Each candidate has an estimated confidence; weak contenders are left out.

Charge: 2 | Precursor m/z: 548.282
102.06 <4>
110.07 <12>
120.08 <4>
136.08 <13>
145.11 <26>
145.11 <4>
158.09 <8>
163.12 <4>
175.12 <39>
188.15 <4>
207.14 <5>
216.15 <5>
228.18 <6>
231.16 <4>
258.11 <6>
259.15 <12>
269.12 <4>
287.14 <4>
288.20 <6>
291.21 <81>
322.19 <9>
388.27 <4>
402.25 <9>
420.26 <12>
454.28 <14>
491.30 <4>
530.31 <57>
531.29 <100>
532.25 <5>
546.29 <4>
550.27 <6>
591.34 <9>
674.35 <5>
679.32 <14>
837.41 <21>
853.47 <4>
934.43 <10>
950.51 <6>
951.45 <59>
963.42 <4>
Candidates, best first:
#1 (itraq4)-NYQELER (prob. 98%)
Modifications: an iTRAQ 4-plex tag on the N-terminus; Molecular formula: C44[13C]3H74N13[15N]O16; Monoisotopic mass: 1094.5478 Da; Share of listed intensity explained: 26%; Backbone bonds with an ion: 5 of 6; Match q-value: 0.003; From protein: Selenoprotein M (Selenom, Q8VHC3); Residues: 88-94; Species: Mus musculus; Neutral mass: 1094.549 Da
Labelled peaks:
102.06: imm(E)
136.08: imm(Y)
145.11: whole tag
158.09: y1-NH3
175.12: y1
231.16: a1
259.15: b1
287.14: y2-NH3
546.29: y4
550.27: b3
674.35: y5
679.32: b4
837.41: y6

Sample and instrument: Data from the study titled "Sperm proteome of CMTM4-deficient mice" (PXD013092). Sample origin: Mus musculus. The sample: material: sperm; itraq mix: Cmtm4 knockout and wild type. Protease for the digest: trypsin. Instrument used: Q Exactive.